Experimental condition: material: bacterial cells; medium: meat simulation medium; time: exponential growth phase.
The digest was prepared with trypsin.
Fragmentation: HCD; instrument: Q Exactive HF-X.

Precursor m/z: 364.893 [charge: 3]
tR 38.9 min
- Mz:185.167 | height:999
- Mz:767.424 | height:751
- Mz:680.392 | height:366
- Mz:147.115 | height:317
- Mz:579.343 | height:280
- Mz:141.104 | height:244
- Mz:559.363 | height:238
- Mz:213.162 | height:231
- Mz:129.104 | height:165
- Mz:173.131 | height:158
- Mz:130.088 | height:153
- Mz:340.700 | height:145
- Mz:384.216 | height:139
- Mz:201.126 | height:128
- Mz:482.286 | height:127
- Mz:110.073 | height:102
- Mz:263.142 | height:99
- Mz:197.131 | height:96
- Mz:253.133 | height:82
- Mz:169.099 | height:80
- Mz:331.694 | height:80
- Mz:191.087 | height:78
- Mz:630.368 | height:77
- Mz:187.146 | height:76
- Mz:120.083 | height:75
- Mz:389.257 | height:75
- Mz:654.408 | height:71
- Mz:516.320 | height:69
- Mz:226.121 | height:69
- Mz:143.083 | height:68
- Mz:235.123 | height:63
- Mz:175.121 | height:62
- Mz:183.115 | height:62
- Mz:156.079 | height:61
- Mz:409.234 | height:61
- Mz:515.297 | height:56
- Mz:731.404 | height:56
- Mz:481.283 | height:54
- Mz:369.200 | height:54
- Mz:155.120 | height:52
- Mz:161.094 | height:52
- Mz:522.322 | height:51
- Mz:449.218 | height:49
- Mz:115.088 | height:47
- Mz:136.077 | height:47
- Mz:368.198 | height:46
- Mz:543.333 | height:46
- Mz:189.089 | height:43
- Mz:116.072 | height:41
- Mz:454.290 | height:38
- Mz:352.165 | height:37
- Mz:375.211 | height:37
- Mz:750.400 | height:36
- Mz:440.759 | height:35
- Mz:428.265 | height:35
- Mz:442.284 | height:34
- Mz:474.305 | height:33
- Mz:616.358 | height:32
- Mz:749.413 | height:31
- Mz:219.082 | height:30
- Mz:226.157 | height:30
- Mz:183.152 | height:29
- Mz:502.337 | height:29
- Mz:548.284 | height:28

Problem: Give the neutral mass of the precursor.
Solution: (m/z − 1.00728) × 3 = 1091.657 Da.

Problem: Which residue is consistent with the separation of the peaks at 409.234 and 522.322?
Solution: Peak-to-peak difference 113.088; matches leucine or isoleucine (L/I), residue mass 113.084.

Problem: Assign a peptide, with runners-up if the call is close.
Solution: IVISTGLRPH
Match confidence: almost certain

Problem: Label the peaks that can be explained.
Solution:
immonium H 110.073
y1 156.079
internal-ST-CO 161.094
internal-IS-CO 173.131
internal-IS-H2O 183.115
a2 185.167
internal-ST 189.089
internal-IS 201.126
b2 213.162
y2-H2O 235.123
y2 253.133
y6-H2O 2+ 331.694
y6 2+ 340.700
y7-H2O 2+ 375.211
y7 2+ 384.216
y3 409.234
internal-TGLR 428.265
y8 2+ 440.759
y9-H2O 2+ 481.283
y4 522.322
y5 579.343
y6 680.392
y7-H2O 749.413
y7-NH3 750.400
y7 767.424

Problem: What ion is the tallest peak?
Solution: The peak at m/z 185.167 is a2: the first 2 residues (IV), charge 1+, minus CO.

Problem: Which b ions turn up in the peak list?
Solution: b2.